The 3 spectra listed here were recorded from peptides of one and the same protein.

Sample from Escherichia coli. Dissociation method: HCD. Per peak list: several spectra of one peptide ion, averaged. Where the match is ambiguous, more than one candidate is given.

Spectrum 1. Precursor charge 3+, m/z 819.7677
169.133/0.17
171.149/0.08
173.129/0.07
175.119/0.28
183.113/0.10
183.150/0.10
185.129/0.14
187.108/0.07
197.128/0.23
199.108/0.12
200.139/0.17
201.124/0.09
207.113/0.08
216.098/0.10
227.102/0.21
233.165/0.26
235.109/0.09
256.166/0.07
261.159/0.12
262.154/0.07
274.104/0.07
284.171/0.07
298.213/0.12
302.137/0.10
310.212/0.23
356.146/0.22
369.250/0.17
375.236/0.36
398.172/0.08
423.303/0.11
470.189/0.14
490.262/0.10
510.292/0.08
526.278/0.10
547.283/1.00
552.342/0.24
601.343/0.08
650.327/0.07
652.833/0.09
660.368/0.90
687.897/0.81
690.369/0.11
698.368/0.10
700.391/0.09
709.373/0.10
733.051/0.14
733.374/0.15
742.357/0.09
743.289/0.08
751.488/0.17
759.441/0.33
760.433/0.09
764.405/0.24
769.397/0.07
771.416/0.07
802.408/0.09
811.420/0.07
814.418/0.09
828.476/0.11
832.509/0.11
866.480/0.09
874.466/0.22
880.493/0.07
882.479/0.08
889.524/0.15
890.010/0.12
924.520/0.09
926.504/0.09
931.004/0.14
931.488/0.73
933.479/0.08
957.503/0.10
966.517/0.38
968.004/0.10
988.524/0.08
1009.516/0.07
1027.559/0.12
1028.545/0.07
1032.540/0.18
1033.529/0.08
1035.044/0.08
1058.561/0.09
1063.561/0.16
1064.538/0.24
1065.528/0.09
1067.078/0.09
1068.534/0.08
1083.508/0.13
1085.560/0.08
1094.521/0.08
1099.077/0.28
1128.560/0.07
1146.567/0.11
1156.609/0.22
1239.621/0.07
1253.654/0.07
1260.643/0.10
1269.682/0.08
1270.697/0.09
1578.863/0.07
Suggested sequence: FLAGHAEELDLRLIDFNGGTLR
Match confidence: very high
Peak annotations:
y1 175.119
int. GGT 216.098
a2 233.165
b2 261.159
b5 526.278
y12^2 687.897
y19^3 709.373
y20^3 733.051
y20^3+i 733.374
y7 764.405
y15^2 866.480
y16^2 931.004
y17-H2O^2 957.503
y17^2 966.517
b19^2 1035.044
y19^2 1063.561
b10 1083.508
b20^2 1085.560
y20^2 1099.077
b14 1578.863

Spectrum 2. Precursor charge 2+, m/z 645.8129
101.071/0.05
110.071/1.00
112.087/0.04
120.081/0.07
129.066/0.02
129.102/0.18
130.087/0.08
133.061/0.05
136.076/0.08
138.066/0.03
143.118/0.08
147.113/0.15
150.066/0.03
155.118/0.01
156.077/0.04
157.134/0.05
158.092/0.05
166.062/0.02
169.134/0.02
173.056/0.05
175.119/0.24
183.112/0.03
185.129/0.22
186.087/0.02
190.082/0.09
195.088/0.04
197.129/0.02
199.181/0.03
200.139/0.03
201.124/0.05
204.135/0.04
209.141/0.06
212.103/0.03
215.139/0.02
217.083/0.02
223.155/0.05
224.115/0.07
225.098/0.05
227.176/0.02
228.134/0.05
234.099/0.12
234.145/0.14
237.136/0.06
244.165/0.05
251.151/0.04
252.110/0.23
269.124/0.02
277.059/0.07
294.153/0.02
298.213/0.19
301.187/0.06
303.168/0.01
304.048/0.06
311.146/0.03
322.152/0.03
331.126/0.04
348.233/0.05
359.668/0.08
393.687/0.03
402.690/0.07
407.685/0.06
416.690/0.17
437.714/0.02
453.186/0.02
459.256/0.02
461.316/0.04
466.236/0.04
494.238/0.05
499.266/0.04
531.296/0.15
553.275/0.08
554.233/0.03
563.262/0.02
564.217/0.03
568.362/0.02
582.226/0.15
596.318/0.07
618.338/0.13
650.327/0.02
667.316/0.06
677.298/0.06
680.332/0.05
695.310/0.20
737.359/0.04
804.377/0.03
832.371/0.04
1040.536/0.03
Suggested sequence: GGHSGGEIHVGLGN
Match confidence: very high
Peak annotations:
H immonium 110.071
y1 133.061
y2-NH3 173.056
y2 190.082
a3 224.115
int. GLG 228.134
b3-H2O 234.099
b3 252.110
int. HVG 294.153
y3 303.168
int. SGGE 331.126
b9-H2O^2 407.685
b9^2 416.690
b6 453.186
y5 459.256
a7 554.233
b7-H2O 564.217
b7 582.226
y6 596.318
a8 667.316
b8-H2O 677.298
b8 695.310
a9 804.377
b9 832.371

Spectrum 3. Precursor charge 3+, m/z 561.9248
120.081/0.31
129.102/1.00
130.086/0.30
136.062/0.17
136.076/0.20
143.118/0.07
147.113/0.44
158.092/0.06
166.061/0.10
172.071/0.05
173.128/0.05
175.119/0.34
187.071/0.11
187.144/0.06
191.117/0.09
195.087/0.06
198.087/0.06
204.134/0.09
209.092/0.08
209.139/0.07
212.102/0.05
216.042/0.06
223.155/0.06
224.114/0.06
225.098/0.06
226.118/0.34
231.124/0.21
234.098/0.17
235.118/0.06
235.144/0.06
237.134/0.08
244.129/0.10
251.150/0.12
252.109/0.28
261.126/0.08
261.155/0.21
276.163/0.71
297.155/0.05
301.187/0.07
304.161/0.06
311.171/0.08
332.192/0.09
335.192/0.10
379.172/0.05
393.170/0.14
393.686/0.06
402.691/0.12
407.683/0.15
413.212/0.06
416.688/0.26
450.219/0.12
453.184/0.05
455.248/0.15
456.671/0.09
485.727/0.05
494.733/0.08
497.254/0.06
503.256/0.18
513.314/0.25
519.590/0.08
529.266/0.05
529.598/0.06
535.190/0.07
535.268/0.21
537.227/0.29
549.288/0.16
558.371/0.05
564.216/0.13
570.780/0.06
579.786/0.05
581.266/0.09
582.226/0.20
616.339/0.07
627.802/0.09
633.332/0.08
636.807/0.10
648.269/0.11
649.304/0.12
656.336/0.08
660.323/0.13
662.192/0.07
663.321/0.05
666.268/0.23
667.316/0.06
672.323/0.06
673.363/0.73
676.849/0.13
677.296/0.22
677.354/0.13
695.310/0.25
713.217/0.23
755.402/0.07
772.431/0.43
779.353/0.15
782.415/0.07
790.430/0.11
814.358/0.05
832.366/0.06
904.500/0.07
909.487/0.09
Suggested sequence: GGHSGGEIH[+79.9663]VGLGNANK
Match confidence: very high
Peak annotations:
y1-H2O 129.102
y1-NH3 130.086
y1 147.113
a3 224.114
b3-H2O 234.098
y2-NH3 244.129
b3 252.109
y2 261.155
y3 332.192
b6 453.184
b9^2 456.671
y5 503.256
prec-H3PO4^3 529.266
prec-H3PO4^3+i 529.598
b7-H2O 564.216
b7 582.226
y6 616.339
y7-NH3 656.336
a8 667.316
y7 673.363
b8-H2O 677.296
b8 695.310
y8-NH3 755.402
y8 772.431

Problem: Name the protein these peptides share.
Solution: Cytosol non-specific dipeptidase (pepD, P15288).

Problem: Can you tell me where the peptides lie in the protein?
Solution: GGHSGGEIHVGLGN (213-226), GGHSGGEIHVGLGNANK (213-229), FLAGHAEELDLRLIDFNGGTLR (234-255).

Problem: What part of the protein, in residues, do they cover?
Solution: They account for 39 of the protein's 485 residues (8%).